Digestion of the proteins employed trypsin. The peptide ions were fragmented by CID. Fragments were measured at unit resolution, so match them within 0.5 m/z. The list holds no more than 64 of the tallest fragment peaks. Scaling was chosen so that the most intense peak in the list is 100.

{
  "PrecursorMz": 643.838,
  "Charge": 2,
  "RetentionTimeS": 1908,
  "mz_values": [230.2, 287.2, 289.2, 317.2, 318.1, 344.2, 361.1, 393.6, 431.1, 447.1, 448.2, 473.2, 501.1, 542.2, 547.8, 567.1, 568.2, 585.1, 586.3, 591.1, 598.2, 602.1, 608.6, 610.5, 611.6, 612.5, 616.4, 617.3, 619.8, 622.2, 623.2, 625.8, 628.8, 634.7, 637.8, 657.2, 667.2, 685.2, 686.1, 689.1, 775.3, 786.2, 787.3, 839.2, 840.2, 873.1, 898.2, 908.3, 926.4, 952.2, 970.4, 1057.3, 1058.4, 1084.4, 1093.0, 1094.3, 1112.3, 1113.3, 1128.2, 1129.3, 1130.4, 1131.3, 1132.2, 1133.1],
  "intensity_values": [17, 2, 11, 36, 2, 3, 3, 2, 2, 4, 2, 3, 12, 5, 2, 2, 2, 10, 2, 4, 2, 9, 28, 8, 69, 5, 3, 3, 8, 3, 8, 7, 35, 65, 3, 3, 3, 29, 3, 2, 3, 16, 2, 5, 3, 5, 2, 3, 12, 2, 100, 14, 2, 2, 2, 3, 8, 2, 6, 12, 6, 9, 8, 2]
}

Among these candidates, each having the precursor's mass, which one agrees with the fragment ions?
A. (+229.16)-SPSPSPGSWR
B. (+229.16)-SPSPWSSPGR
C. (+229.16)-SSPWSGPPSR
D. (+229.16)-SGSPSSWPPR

Selected: A, (+229.16)-SPSPSPGSWR.

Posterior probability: 0.99
Peak identities:
ion	m/z
y9	970.4
precursor-H2O++	634.7
b1	317.2
b5	685.2
y7	786.2
b3	501.1
b8	926.4
a1	289.2
y5-NH3	585.1
y5	602.1
b9	1112.3
b7	839.2
b5 13C	686.1
a5	657.2
b8-H2O	908.3
b5-H2O	667.2
a3	473.2
y2	361.1
b9 13C	1113.3
y7 13C	787.3
y5-NH3 13C	586.3